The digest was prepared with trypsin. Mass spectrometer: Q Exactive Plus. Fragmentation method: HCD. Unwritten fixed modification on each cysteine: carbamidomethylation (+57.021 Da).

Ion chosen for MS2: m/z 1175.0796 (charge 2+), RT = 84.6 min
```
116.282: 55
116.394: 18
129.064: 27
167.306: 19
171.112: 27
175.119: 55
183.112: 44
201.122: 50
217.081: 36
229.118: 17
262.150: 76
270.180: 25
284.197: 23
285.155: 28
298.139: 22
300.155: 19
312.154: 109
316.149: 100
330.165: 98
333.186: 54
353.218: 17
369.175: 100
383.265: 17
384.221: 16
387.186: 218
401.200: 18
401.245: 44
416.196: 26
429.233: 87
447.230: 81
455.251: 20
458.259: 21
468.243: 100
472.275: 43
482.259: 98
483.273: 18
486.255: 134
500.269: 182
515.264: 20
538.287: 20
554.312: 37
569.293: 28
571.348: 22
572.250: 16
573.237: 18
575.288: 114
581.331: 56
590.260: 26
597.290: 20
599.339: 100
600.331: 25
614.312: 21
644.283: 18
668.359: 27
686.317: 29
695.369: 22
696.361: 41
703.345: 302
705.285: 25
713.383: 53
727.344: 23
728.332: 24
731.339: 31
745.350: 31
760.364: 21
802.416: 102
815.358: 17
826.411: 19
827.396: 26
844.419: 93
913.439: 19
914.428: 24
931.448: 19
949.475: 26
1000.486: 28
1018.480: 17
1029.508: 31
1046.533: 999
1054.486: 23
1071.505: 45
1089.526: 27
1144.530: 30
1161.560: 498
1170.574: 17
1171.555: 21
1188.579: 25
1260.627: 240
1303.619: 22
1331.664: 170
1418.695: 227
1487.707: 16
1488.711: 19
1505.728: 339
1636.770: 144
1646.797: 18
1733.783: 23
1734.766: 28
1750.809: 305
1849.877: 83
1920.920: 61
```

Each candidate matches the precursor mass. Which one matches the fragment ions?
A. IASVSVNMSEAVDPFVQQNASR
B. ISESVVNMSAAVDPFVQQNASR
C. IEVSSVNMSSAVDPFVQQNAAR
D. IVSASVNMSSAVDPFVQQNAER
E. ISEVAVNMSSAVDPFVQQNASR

E, that is, ISEVAVNMSSAVDPFVQQNASR. Compare the matched b and y ions: 18 for A, 19 for B, 3 for C, 6 for D and 31 for E.

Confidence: 99%
Peaks accounted for: 171.112 [internal VA], 175.119 [y1], 183.112 [b2-H2O], 201.122 [b2], 217.081 [internal SE], 229.118 [internal EV], 262.150 [y2], 270.180 [internal VAV], 285.155 [internal AVN], 298.139 [internal SEV-H2O], 300.155 [internal EVA], 312.154 [b3-H2O], 316.149 [internal SEV], 330.165 [b3], 333.186 [y3], 384.221 [internal VAVN], 387.186 [internal SEVA], 416.196 [internal AVNM], 429.233 [b4], 447.230 [y4], 472.275 [a5], 482.259 [b5-H2O], 500.269 [b5], 575.288 [y5], 581.331 [b6-H2O], 599.339 [b6], 686.317 [y6-NH3], 695.369 [b7-H2O], 696.361 [b7-NH3], 703.345 [y6], 713.383 [b7], 802.416 [y7], 826.411 [b8-H2O], 827.396 [b8-NH3], 844.419 [b8], 913.439 [b9-H2O], 914.428 [b9-NH3], 931.448 [b9], 949.475 [y8], 1018.480 [b10], 1029.508 [y9-NH3], 1046.533 [y9], 1071.505 [b11-H2O], 1089.526 [b11], 1144.530 [y10-NH3], 1161.560 [y10], 1170.574 [b12-H2O], 1171.555 [b12-NH3], 1188.579 [b12], 1260.627 [y11], 1303.619 [b13], 1331.664 [y12], 1418.695 [y13], 1487.707 [y14-H2O], 1488.711 [y14-NH3], 1505.728 [y14], 1636.770 [y15], 1646.797 [b16], 1733.783 [y16-NH3], 1750.809 [y16], 1849.877 [y17], 1920.920 [y18]